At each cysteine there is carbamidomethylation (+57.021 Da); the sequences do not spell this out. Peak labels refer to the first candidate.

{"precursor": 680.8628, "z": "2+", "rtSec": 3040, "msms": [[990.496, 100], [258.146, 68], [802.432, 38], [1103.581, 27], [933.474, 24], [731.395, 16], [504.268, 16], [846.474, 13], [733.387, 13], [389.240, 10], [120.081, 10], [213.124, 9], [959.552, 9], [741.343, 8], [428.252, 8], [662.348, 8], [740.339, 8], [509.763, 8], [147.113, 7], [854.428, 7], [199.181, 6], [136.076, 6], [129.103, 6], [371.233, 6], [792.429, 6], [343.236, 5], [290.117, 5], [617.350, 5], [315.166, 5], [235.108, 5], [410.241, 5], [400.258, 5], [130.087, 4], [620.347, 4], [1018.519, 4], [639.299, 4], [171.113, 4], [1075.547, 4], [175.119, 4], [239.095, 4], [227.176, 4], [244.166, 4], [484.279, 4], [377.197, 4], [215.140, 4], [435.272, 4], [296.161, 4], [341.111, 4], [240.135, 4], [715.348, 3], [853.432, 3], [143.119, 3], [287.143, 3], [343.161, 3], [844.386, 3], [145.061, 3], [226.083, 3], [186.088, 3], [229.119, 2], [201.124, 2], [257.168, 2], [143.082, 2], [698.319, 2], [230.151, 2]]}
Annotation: y1 +K at 147.113, y3 +LE at 389.240, y4 +D at 504.268, y5 +I at 617.350, y6 +N at 731.395, y7 +A at 802.432, y8 +M at 933.474, y9 +G at 990.496, y10 +L at 1103.581, b2 +SG at 145.061, b3 +L at 258.146, b4 +L at 371.233, b5 +G at 428.252, y1-H2O at 129.103, y1-NH3 at 130.087, b3-H2O at 240.135, b5-H2O at 410.241, a3 at 230.151, a4 at 343.236, a5 at 400.258, int GL-CO at 143.119, int GL at 171.113, int AN at 186.088, int LL-CO at 199.181, int ID-CO at 201.124, int LL at 227.176, int ID at 229.119, int NID at 343.161
Peptide candidates: {"SGLLGMANIDLEK": 0.99}
Mods: none
Molecular formula: C58H101N15O20S
Matched intensity: 67%
Cleavages seen: 10 of 12
Order not shown by the fragments: S1-G2, L11-E12

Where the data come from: The material is from Homo sapiens. Ion dissociation was performed by HCD.